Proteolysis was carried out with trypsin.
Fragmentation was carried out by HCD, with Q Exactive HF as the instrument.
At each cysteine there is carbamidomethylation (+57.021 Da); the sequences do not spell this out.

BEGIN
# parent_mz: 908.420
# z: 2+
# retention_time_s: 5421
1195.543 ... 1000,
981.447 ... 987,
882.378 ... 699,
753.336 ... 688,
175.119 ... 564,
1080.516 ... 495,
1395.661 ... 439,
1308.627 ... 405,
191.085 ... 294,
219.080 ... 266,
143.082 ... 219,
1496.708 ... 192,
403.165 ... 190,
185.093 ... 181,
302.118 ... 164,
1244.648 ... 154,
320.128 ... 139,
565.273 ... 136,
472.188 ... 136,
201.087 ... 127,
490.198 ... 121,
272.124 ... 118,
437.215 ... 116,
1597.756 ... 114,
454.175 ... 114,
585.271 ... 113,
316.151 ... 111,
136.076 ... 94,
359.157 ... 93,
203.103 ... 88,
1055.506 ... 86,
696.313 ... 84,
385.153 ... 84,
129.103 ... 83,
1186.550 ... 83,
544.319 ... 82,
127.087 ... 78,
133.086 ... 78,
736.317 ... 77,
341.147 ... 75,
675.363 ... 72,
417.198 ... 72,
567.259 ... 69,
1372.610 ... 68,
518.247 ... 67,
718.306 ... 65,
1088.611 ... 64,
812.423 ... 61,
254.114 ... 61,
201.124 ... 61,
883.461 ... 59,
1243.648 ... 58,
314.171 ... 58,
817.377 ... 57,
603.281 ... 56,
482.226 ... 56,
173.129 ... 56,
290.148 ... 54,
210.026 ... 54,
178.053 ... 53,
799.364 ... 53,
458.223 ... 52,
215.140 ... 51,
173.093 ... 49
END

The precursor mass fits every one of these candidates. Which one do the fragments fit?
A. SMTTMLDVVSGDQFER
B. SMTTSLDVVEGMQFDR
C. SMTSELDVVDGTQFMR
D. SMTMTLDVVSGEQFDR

B; SMTTSLDVVEGMQFDR. How many b and y ions match? 6 for A, 17 for B, 5 for C and 8 for D.

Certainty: 99%
Peak identities:
175.119,y1
290.148,y2
437.215,y3
565.273,y4
696.313,y5
753.336,y6
882.378,y7
981.447,y8
1080.516,y9
1195.543,y10
1308.627,y11
1395.661,y12
1496.708,y13
1597.756,y14
219.080,b2
320.128,b3
736.317,b7
482.226,y8-H2O²⁺
302.118,b3-H2O
403.165,b4-H2O
490.198,b5-H2O
603.281,b6-H2O
718.306,b7-H2O
817.377,b8-H2O
191.085,a2
173.129,internal SL-CO
185.093,internal TT-H2O
201.124,internal SL
203.103,internal TT
314.171,internal DVV
316.151,internal SLD
417.198,internal TSLD